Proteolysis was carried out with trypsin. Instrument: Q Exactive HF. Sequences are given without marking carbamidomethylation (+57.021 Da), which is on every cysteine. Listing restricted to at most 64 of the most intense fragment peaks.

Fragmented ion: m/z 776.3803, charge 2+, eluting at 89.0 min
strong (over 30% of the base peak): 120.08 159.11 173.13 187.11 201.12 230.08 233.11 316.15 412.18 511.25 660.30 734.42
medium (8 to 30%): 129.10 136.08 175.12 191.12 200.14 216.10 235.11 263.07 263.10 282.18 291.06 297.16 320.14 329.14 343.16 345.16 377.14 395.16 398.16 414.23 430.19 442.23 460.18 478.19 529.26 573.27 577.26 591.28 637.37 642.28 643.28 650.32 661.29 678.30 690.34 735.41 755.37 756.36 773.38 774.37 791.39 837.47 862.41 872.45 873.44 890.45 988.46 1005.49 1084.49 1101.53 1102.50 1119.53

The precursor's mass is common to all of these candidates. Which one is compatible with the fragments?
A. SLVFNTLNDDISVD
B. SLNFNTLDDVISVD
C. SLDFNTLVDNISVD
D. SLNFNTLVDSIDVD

Best fit: C
b and y ion matches: 4 for A, 4 for B, 10 for C and 2 for D.

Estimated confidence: 99%
Fragment annotation: 120.08 -> imm. F, 159.11 -> internal SV-CO, 173.13 -> a(2), 187.11 -> internal SV, 201.12 -> b(2), 216.10 -> internal NT, 230.08 -> internal DN, 233.11 -> y(2), 235.11 -> internal DF-CO, 263.10 -> internal DF, 316.15 -> b(3), 320.14 -> y(3), 329.14 -> internal VDN, 343.16 -> internal DNI, 377.14 -> internal DFN, 414.23 -> internal NISV, 430.19 -> internal DNIS, 442.23 -> internal LVDN, 478.19 -> internal DFNT, 529.26 -> y(5)-H2O, 577.26 -> b(5), 660.30 -> b(6)-H2O, 661.29 -> b(6)-NH3, 678.30 -> b(6), 773.38 -> b(7)-H2O, 774.37 -> b(7)-NH3, 791.39 -> b(7), 872.45 -> b(8)-H2O, 873.44 -> b(8)-NH3, 890.45 -> b(8), 988.46 -> b(9)-NH3, 1005.49 -> b(9), 1101.53 -> b(10)-H2O, 1102.50 -> b(10)-NH3, 1119.53 -> b(10)